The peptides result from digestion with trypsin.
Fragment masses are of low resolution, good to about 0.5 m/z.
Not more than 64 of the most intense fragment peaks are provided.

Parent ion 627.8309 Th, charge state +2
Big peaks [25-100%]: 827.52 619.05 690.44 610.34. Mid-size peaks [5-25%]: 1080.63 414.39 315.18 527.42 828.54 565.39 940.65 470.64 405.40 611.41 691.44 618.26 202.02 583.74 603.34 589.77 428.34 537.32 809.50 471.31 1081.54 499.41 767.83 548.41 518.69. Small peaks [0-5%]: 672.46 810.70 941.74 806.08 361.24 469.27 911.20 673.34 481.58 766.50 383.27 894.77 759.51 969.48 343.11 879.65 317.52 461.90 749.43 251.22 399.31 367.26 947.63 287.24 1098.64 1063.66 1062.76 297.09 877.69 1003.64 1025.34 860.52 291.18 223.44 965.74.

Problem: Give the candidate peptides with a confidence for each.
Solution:
#1 SNLIHSNKADR (99%)

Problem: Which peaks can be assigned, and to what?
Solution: b2 (202.02) | a3 (287.24) | b3 (315.18) | y3 (361.24) | y7-18^2 (405.40) | y7^2 (414.39) | b4 (428.34) | y4-18 (471.31) | y9^2 (527.42) | b5-17 (548.41) | b5 (565.39) | y5 (603.34) | prec-18^2 (619.05) | y6-18 (672.46) | y6 (690.44) | y6 M+1 (691.44) | b7-17 (749.43) | b7 (766.50) | y7-18 (809.50) | y7-18 M+1 (810.70) | y7 (827.52) | y7 M+1 (828.54) | y8 (940.65) | y8 M+1 (941.74) | b9-18 (947.63) | b10 (1080.63) | b10 M+1 (1081.54)

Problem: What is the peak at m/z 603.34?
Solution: Ion: y5. m/z: 603.34. Corresponds to the last 5 residues (NKADR), charge 1+.

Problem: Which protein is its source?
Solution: Small ribosomal subunit protein bS20 (rpsT, A6QHC8), residues 63 to 73.

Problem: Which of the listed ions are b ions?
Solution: b2, b3, b4, b5, b7 and b10.

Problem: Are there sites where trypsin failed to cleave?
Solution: 1 missed, following K8.